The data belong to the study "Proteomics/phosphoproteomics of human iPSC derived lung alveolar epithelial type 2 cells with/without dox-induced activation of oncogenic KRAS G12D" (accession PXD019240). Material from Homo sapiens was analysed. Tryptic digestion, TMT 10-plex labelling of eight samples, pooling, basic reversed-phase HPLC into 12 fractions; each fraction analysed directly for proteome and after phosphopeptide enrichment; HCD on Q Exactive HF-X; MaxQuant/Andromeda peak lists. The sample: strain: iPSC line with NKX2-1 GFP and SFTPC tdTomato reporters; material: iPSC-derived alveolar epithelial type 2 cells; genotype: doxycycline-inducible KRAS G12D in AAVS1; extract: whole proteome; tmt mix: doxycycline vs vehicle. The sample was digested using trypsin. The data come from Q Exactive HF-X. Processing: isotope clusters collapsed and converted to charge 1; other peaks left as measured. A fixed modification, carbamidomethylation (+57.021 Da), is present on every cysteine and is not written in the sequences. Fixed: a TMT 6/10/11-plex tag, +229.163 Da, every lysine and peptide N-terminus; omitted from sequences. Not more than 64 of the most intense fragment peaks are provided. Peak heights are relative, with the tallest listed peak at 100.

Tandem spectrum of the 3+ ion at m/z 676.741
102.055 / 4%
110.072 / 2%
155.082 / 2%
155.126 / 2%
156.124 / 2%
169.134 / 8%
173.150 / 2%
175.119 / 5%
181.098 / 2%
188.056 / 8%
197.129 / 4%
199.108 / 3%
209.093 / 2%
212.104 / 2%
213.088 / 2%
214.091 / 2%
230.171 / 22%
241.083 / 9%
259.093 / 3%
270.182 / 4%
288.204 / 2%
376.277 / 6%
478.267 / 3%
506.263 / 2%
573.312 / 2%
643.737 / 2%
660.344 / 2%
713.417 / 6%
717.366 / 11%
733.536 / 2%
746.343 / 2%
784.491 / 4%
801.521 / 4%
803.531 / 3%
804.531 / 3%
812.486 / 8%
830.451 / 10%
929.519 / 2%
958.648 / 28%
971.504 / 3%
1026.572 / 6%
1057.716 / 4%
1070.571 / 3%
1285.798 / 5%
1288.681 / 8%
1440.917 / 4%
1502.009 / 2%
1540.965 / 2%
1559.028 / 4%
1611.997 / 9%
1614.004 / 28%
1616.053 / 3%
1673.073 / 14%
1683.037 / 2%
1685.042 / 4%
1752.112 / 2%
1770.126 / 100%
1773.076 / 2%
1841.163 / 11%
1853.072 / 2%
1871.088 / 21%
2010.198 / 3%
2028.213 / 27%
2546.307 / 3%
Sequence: no reliable match
Measured neutral mass: 2027.201 Da